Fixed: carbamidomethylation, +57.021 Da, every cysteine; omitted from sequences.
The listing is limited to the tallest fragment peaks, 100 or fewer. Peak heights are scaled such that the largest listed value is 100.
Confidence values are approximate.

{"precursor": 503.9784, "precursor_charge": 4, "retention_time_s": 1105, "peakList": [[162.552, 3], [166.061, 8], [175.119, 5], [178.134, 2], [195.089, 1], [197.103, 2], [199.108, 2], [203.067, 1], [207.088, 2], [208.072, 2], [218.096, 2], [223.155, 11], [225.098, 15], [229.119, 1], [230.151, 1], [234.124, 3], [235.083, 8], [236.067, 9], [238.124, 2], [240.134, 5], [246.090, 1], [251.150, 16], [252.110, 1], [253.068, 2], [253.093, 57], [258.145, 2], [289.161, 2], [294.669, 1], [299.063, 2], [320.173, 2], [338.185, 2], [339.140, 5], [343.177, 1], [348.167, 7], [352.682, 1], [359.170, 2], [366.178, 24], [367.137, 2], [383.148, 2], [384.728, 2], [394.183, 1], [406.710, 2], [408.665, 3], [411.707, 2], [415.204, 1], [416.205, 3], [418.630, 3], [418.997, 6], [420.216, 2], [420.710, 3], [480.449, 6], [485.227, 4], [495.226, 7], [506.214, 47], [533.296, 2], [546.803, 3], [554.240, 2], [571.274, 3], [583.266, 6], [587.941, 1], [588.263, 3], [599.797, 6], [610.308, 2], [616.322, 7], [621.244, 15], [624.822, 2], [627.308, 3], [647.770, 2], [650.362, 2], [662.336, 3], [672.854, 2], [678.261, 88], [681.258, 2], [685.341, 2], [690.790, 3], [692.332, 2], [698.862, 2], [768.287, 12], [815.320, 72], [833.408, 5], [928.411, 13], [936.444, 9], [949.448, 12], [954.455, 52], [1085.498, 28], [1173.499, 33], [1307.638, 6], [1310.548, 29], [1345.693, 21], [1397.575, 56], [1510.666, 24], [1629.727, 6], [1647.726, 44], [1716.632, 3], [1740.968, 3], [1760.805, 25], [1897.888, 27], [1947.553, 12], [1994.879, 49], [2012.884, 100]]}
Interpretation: DHIHISHNMLHGDGCNR [confident, 99%]
Elemental formula: C81H125N31O26S2
Explained intensity: 78%
Backbone bonds with an ion: 16 of 16
Observed mass: 2011.884 Da
Order taken from the database: none
Fragment ions: {"prec": 2012.884, "y6": 678.261, "y7": 815.320, "b2": 253.093, "y12": 1397.575, "b8": 954.455, "y4": 506.214, "y14": 1647.726, "y10": 1173.499, "y11": 1310.548, "b9": 1085.498, "y16": 1897.888, "y15": 1760.805, "y13": 1510.666, "b3": 366.178, "internal HI": 251.150, "y5": 621.244, "y3^2": 225.098, "y8": 928.411, "y16^2": 949.448, "internal HI-28": 223.155, "b8-18": 936.444, "b2-18": 235.083, "b5": 616.322, "b3-18": 348.167, "b10^2": 599.797, "y14-18": 1629.727, "y1": 175.119, "internal SHN": 339.140, "b4-18": 485.227, "y12-17^2": 690.790, "b7^2": 420.710, "b6-18": 685.341, "b7-18^2": 411.707, "y2": 289.161, "internal NM-28": 218.096, "internal HNM": 383.148, "a3": 338.185, "internal HGDG": 367.137, "internal HN": 252.110, "b6-18^2": 343.177, "internal NM": 246.090, "internal HG": 195.089}

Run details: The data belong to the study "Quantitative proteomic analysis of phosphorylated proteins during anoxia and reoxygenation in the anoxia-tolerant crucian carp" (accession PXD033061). Sample source (organism): Carassius carassius. Experimental condition: material: brain; extract: phosphopeptides (TiO2 enrichment). Digestion protease: trypsin. The instrument in this experiment was Q Exactive.